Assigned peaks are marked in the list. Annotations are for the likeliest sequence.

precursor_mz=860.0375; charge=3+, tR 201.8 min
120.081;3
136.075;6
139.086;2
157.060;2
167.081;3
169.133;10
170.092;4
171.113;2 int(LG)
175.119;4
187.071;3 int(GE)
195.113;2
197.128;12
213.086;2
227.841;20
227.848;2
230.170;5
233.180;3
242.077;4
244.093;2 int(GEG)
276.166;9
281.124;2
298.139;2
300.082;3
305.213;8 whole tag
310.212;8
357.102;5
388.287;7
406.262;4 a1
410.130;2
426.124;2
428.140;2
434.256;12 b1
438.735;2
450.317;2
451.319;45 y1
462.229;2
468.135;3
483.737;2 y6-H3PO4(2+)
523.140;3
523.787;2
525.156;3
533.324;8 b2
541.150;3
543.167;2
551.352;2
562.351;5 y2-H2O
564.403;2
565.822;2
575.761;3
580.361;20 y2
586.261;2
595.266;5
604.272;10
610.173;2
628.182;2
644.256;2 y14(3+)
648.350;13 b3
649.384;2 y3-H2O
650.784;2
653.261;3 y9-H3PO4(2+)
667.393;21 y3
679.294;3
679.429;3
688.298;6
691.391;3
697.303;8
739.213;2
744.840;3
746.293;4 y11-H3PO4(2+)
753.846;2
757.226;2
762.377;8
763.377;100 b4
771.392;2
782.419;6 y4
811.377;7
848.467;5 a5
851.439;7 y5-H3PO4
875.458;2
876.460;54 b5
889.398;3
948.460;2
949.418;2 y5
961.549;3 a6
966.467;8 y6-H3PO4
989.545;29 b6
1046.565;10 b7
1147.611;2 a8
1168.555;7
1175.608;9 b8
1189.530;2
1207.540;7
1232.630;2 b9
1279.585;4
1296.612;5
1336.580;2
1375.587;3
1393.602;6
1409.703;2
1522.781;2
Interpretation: [TMTpro]-EVDDILGEGS[Phospho]DDS[Phospho]DSEK[TMTpro], 99%
Mods: a TMTpro tag on the N-terminus, phosphorylation on S10, phosphorylation on S13 and a TMTpro tag on K17; Formula: C87[13C]14H164N20[15N]4O49P2; Calculated mass: 2577.0905 Da; Mass error: +0.1 ppm; Bonds covered: 14 of 16; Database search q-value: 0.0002; Neutral mass: 2577.091 Da

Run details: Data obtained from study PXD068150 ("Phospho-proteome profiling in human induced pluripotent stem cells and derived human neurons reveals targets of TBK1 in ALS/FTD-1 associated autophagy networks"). The origin of the sample is Homo sapiens. Cell pellets lysed in guanidine HCl, reduced, alkylated, LysC/trypsin digested, TMTpro 18-plex labelled and pooled; TiO2 phosphopeptide enrichment with flow-through kept; high-pH reversed-phase fractionation; Orbitrap LC-MS/MS with HCD MS2. Experimental condition: method: TMTpro 18-plex, Orbitrap HCD MS2. Proteolysis was carried out with trypsin. Fragmentation used: HCD.